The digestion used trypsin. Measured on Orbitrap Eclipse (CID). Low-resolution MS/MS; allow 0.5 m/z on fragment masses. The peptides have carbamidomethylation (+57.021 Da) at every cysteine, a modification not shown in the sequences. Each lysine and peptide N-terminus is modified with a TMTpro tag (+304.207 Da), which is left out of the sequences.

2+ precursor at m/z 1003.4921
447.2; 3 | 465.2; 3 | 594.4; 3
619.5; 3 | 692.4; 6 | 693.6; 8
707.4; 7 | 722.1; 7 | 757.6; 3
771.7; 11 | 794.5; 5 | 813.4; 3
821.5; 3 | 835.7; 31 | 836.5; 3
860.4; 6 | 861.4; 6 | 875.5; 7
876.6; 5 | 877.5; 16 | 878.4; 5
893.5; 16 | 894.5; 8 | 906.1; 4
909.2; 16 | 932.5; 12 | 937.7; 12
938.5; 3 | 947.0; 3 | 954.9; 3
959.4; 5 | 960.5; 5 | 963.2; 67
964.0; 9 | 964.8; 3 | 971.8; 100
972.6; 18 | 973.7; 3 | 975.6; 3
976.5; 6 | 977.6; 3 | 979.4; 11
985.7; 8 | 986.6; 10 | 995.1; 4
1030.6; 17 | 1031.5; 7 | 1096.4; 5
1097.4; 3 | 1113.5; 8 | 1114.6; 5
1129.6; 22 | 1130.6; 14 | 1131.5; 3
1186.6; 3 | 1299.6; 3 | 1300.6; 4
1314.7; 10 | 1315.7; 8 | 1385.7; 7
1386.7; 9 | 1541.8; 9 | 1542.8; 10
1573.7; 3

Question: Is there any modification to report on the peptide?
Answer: Yes, modified as follows: oxidation on M14.

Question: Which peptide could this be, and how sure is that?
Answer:
1) ECISVHVGQAGVQM[Oxidation]GN (high)

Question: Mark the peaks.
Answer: 465.2 [y_4], 692.4 [y_7 +AGV], 877.5 [y_9 +GQ], 976.5 [y_10 +V], 1113.5 [y_11 +H], 1299.6 [y_13 +SV], 594.4 [b_2 +EC], 707.4 [b_3 +I], 794.5 [b_4 +S], 893.5 [b_5 +V], 1030.6 [b_6 +H], 1129.6 [b_7 +V], 1186.6 [b_8 +G], 1314.7 [b_9 +Q], 1385.7 [b_10 +A], 1541.8 [b_12 +GV], 771.7 [b_12++], 835.7 [b_13++ +Q], 909.2 [b_14++ +M[Oxidation]], 937.7 [b_15++ +G], 447.2 [y_4-H2O], 860.4 [y_9-NH3], 959.4 [y_10-NH3], 1096.4 [y_11-NH3], 875.5 [b_5-H2O], 876.6 [b_5-H2O isotope], 878.4 [y_9 isotope], 894.5 [b_5 isotope], 977.6 [y_10 isotope], 1031.5 [b_6 isotope], 1097.4 [y_11-NH3 isotope], 1114.6 [y_11 isotope], 1130.6 [b_7 isotope], 1315.7 [b_9 isotope], 1542.8 [b_12 isotope]